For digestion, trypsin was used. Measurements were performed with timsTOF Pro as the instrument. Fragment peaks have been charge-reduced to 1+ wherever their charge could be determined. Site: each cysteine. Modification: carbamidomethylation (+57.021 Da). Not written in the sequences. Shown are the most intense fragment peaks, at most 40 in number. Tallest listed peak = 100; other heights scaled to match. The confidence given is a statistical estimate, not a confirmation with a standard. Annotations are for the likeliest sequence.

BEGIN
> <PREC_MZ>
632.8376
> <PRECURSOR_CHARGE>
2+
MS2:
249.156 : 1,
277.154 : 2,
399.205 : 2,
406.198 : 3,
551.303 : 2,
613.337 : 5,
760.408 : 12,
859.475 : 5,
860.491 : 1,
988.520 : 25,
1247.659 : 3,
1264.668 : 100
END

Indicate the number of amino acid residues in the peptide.
A total of 9 residues.

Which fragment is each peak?
399.21: y3 +SHR
613.34: y4 +K(hib)
760.41: y5 +F
859.48: y6 +V
988.52: y7 +E
551.30: y8++ +I
277.15: b2 +YI
406.20: b3 +E
249.16: a2
1264.67: prec

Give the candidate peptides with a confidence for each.
YIEVFK(hib)SHR, 90%

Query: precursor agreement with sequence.
Calculated m/z: 632.8379; error: -0.4 ppm.

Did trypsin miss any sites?
No site was missed.

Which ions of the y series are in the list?
y3, y4, y5, y6, y7 and y8.